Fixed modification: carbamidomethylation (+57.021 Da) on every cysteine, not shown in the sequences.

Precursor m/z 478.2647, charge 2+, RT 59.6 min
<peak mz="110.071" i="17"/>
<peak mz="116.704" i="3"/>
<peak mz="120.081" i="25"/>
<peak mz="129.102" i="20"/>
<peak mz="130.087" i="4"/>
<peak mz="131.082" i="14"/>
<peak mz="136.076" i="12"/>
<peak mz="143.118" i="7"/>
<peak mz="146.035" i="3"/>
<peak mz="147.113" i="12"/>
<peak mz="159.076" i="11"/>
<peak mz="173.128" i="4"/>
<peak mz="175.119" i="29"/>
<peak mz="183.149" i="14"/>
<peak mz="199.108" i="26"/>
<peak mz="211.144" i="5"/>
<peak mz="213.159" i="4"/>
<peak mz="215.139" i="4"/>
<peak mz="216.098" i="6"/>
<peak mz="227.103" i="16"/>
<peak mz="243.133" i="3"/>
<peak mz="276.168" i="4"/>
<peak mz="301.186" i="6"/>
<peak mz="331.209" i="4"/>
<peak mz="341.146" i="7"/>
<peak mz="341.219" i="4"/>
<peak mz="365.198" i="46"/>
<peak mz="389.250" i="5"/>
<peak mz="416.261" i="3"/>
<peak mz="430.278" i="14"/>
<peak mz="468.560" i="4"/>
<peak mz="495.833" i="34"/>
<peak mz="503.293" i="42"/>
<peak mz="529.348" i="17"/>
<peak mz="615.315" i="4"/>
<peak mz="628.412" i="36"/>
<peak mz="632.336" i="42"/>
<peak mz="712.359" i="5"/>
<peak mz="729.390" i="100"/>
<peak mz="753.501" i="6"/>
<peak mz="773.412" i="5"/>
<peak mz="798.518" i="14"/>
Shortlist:
* (+42.01)-ALPENLTR 99%
Mods: acetylation on the N-terminus | Calculated monoisotopic mass: 954.5134 Da | Error: +1.5 ppm | Bond coverage: 6 of 7 | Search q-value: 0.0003 | Protein's organism: Solanum lycopersicum | Precursor neutral mass: 954.515 Da
Annotated peaks: y_1 at 175.119, y_2 at 276.168, y_3 at 389.250, y_4 at 503.293, y_5 at 632.336, y_6 at 729.390, y_6++ at 365.198, y_5-NH3 at 615.315, y_6-NH3 at 712.359, internal-LP-CO at 183.149, internal-PE-CO at 199.108, internal-LP at 211.144, internal-LT at 215.139, internal-PE at 227.103, internal-PEN at 341.146

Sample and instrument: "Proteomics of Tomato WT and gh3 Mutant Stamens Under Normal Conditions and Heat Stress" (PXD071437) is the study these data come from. The biological source of the sample is Solanum lycopersicum. Experimental condition: strain: Micro-Tom; material: stamens from 10 mm floral buds. The digestion used trypsin. Instrument = Q Exactive.